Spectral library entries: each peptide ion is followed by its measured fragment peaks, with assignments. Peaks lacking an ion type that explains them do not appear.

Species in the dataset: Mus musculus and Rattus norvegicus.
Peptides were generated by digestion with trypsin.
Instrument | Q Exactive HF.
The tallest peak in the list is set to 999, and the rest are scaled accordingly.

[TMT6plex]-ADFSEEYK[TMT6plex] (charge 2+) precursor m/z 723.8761
120.080 = 77 = immonium F
136.075 = 74 = immonium Y
230.169 = 999 = whole tag
235.106 = 66 = FS internal
259.092 = 31 = EE internal
273.210 = 157 = a_1
301.205 = 173 = b_1
376.274 = 259 = y_1
416.232 = 638 = b_2
539.338 = 215 = y_2
563.299 = 130 = b_3
622.337 = 47 = a_4
650.327 = 45 = b_4
668.377 = 135 = y_3
714.869 = 289 = precursor-H2O^2
779.372 = 117 = b_5
884.447 = 58 = y_5
908.415 = 165 = b_6
1031.519 = 295 = y_6
1146.547 = 73 = y_7
Certainty: high, 99%